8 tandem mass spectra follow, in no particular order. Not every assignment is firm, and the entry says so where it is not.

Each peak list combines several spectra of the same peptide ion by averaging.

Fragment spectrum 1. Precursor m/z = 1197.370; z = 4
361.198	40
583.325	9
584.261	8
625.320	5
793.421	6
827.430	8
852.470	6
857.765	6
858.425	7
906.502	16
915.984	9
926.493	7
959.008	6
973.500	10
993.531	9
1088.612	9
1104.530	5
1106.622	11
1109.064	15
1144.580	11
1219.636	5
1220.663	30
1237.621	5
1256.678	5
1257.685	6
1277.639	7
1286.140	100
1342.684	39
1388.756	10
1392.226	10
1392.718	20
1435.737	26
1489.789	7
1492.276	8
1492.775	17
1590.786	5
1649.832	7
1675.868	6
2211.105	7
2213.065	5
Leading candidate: TITPATHAISINPATGEQLSVLPWAGVDDIENALQLAAAGFRDWR (prob. 90%)
Order not shown by the fragments: T1-A8, P13-A14, G16-E17, G26-D28, I30-D43, W44-R45
Ion assignments: 361.198 (y2 +WR), 915.984 (y16²⁺), 973.500 (y17²⁺ +D), 1109.064 (y20²⁺ +GVD), 1144.580 (y21²⁺ +A), 1237.621 (y22²⁺ +W), 1286.140 (y23²⁺ +P), 857.765 (y23³⁺), 1342.684 (y24²⁺ +L), 1392.226 (y25²⁺ +V), 1435.737 (y26²⁺ +S), 1492.276 (y27²⁺ +L), 793.421 (b8), 906.502 (b9 +I), 993.531 (b10 +S), 1106.622 (b11 +I), 1220.663 (b12 +N), 1388.756 (b14 +PA), 1489.789 (b15 +T), 1675.868 (b17 +GE), 959.008 (b19²⁺ +QL), 1277.639 (y23-NH3²⁺), 1088.612 (b11-H2O), 584.261 (int(PATGEQ)), 1392.718 (y25²⁺ isotope), 1492.775 (y27²⁺ isotope)

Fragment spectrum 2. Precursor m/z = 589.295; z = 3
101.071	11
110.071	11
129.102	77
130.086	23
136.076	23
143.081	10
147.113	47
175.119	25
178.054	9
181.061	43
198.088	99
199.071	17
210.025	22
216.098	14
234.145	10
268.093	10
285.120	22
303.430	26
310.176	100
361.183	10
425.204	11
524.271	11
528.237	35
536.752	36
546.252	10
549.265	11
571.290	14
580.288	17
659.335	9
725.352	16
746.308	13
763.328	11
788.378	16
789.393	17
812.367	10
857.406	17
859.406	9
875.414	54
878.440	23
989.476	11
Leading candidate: STKNN[+0.9840]ITQGSGKEWSK (prob. 60%); STKN[+0.9840]NITQGSGKEWSK (prob. 40%)
The fragments leave the site open.
Ion assignments (first sequence): 147.113 (y1 +K), 234.145 (y2 +S), 549.265 (y4 +EW), 878.440 (y8), 725.352 (y13²⁺), 789.393 (y14²⁺ +K), 546.252 (b5), 659.335 (b6 +I), 129.102 (y1-H2O), 130.086 (y1-NH3), 989.476 (y9-NH3), 528.237 (b5-H2O), 536.752 (b11-NH3²⁺), 101.071 (imm Q)

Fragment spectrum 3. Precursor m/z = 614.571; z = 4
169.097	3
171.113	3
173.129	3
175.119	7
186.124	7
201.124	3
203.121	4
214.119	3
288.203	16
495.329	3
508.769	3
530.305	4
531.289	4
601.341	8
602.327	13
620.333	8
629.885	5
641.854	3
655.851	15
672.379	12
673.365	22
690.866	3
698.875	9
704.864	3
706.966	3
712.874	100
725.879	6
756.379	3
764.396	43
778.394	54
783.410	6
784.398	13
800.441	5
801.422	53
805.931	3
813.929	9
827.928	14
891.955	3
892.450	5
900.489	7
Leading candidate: TRGWPETRAALANMVQAAQN[+0.9840]LR (prob. 90%)
Order not shown by the fragments: T1-L11, Q19-N20
Ion assignments: 175.119 (y1 +R), 288.203 (y2 +L), 531.289 (y4 +QN[+0.9840]), 602.327 (y5 +A), 673.365 (y6 +A), 801.422 (y7 +Q), 900.489 (y8 +V), 620.333 (b11²⁺), 655.851 (b12²⁺ +A), 712.874 (b13²⁺ +N), 778.394 (b14²⁺ +M), 827.928 (b15²⁺ +V), 891.955 (b16²⁺ +Q), 784.398 (y7-NH3), 805.931 (y15-NH3²⁺), 892.450 (b16²⁺ isotope)

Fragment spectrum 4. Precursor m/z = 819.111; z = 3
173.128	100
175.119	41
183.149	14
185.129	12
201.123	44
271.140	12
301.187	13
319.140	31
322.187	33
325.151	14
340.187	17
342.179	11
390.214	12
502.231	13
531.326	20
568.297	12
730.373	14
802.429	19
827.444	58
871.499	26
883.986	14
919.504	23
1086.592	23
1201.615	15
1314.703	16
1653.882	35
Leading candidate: TVFGNVALPLELDNTPKDEVKR (prob. 90%)
Order not shown by the fragments: T1-V2, F3-V6, P9-E11, N14-T15, P16-D18, E19-K21
Ion assignments: 175.119 (y1 +R), 531.326 (y4 +EVK), 871.499 (y7 +PKD), 1086.592 (y9 +NT), 1201.615 (y10 +D), 1314.703 (y11 +L), 1653.882 (y14 +PLE), 827.444 (y14²⁺), 883.986 (y15²⁺ +L), 919.504 (y16²⁺ +A), 201.123 (b2 +TV), 502.231 (b5-NH3), 173.128 (a2), 185.129 (int(AL)), 271.140 (int(GNV)), 319.140 (int(FGN)), 340.187 (int(PLE)), 342.179 (int(GNVA)), 568.297 (int(PLELD))

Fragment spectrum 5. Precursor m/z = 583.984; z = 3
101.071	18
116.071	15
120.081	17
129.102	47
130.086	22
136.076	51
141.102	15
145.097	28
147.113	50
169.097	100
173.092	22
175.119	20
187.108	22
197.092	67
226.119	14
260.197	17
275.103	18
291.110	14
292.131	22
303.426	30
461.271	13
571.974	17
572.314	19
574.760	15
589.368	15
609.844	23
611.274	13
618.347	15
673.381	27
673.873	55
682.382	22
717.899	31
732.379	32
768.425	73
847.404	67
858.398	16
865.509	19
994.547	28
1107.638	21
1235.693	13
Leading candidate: [+42.0106]-TATAQQLEYLKNSIK (prob. 99%)
Order not shown by the fragments: T1-A2, Y9-L10, N12-S13
Ion assignments: 147.113 (y1 +K), 260.197 (y2 +I), 461.271 (y4 +NS), 589.368 (y5 +K), 865.509 (y7 +YL), 994.547 (y8 +E), 1107.638 (y9 +L), 1235.693 (y10 +Q), 618.347 (y10²⁺), 682.382 (y11²⁺ +Q), 717.899 (y12²⁺ +A), 768.425 (y13²⁺ +T), 129.102 (y1-H2O), 130.086 (y1-NH3), 609.844 (y10-NH3²⁺), 673.381 (y11-H2O²⁺), 673.873 (y11-NH3²⁺), 197.092 (b2-H2O), 116.071 (a1), 187.108 (a2), 145.097 (int(AT-CO)), 173.092 (int(AT)), 101.071 (imm Q), 136.076 (imm Y)

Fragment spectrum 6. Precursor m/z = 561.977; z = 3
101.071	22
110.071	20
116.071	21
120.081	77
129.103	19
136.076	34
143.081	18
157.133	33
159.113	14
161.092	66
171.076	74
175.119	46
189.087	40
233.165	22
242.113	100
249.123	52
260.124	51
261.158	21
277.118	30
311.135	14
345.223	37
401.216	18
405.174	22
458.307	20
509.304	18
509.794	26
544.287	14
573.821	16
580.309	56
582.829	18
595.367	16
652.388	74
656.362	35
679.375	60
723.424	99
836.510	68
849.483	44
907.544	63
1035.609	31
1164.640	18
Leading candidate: TSALFEQALAGHIGIR (prob. 99%)
Order not shown by the fragments: T1-S2, G14-I15
Ion assignments: 175.119 (y1 +R), 345.223 (y3 +GI), 458.307 (y4 +I), 595.367 (y5 +H), 652.388 (y6 +G), 723.424 (y7 +A), 836.510 (y8 +L), 907.544 (y9 +A), 1035.609 (y10 +Q), 1164.640 (y11 +E), 582.829 (y11²⁺), 656.362 (y12²⁺ +F), 189.087 (b2 +TS), 260.124 (b3 +A), 509.794 (y10-NH3²⁺), 573.821 (y11-H2O²⁺), 171.076 (b2-H2O), 242.113 (b3-H2O), 161.092 (a2), 233.165 (int(LF-CO)), 249.123 (int(FE-CO)), 261.158 (int(LF)), 277.118 (int(FE)), 405.174 (int(FEQ)), 101.071 (imm Q), 110.071 (imm H), 120.081 (imm F)

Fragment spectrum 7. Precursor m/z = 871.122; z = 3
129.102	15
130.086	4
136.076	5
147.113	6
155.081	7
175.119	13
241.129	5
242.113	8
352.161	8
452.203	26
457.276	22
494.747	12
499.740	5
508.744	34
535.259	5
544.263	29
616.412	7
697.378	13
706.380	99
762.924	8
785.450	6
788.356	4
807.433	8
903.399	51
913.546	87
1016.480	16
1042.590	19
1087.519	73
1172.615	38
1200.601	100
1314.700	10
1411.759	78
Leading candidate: TRPC[+57.0215]TTADLALPGSQEPAEVTLRK (prob. 90%)
Order not shown by the fragments: T1-D8, G13-Q15, P17-E19, V20-R23
Ion assignments: 147.113 (y1 +K), 616.412 (y5), 913.546 (y8 +PAE), 457.276 (y8²⁺), 1042.590 (y9 +E), 1314.700 (y12 +GSQ), 1411.759 (y13 +P), 706.380 (y13²⁺), 762.924 (y14²⁺ +L), 903.399 (b8), 452.203 (b8²⁺), 1016.480 (b9 +L), 508.744 (b9²⁺), 1087.519 (b10 +A), 544.263 (b10²⁺), 1200.601 (b11 +L), 129.102 (y1-H2O), 130.086 (y1-NH3), 697.378 (y13-H2O²⁺), 241.129 (b2-NH3), 499.740 (b9-H2O²⁺), 535.259 (b10-H2O²⁺), 1172.615 (a11), 155.081 (int(PG)), 242.113 (int(PGS))

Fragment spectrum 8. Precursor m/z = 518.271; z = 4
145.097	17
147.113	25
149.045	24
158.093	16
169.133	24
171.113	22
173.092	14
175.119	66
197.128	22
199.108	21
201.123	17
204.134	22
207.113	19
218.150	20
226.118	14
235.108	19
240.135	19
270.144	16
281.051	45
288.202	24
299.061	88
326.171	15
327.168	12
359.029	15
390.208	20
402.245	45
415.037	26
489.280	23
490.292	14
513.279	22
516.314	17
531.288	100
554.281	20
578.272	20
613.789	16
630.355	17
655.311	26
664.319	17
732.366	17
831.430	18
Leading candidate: TPAGFSSEQIHATLVENLR (prob. 99%)
Order not shown by the fragments: T1-P2, F5-H11
Ion assignments: 175.119 (y1 +R), 288.202 (y2 +L), 402.245 (y3 +N), 531.288 (y4 +E), 630.355 (y5 +V), 199.108 (b2 +TP), 270.144 (b3 +A), 327.168 (b4 +G), 578.272 (b11²⁺), 613.789 (b12²⁺ +A), 664.319 (b13²⁺ +T), 158.093 (y1-NH3), 513.279 (y4-H2O), 655.311 (b13-H2O²⁺), 171.113 (a2), 145.097 (int(AT-CO)), 173.092 (int(AT)), 207.113 (int(FS-CO)), 226.118 (int(PAG)), 235.108 (int(FS))

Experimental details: The biological source of the sample is Escherichia coli. Ion dissociation was performed by HCD.